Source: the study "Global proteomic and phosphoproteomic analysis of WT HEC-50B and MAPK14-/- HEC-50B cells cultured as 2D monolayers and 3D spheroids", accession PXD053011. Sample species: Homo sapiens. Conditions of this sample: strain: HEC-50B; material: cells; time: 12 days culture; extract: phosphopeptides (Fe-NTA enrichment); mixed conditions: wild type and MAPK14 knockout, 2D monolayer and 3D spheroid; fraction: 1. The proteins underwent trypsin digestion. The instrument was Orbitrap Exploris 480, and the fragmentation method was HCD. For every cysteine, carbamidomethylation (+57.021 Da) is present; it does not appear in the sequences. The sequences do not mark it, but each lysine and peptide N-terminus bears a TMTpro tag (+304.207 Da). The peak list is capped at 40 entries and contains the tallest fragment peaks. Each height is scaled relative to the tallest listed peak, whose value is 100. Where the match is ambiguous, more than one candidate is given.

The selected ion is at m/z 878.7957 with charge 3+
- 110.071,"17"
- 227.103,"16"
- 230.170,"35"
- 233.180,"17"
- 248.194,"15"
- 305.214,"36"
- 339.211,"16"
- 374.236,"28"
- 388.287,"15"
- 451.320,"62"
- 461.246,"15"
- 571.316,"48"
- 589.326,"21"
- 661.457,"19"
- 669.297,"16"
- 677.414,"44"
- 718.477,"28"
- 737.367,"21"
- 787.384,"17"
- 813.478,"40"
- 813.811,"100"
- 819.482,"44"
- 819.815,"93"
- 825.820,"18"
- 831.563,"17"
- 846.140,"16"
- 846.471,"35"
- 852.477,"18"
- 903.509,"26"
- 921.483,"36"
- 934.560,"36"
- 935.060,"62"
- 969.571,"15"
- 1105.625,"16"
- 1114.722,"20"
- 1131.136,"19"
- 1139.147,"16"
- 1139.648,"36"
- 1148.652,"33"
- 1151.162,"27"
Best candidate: S[+79.9663]QS[+79.9663]PINCIRPSVLGPLK
Est. probability: 90%
PTMs: phosphorylation on S1 and phosphorylation on S3; Molecular formula: C97[13C]14H192N26[15N]4O36P2S; Intensity explained: 29%; Cleavages seen: 6 of 16; Organism: Homo sapiens; Stretches of unproven order: S1-S3, P4-R9, P10-V12, P15-L16
Ion assignments: 451.320 [y1], 935.060 [y14^2+i], 305.214 [intact tag], 934.560 [y14^2], 846.471 [p-H3PO4^3+i], 718.477 [y4], 1114.722 [y8], 661.457 [y3], 831.563 [y5], 669.297 [b3-H3PO4], 846.140 [p-H3PO4^3]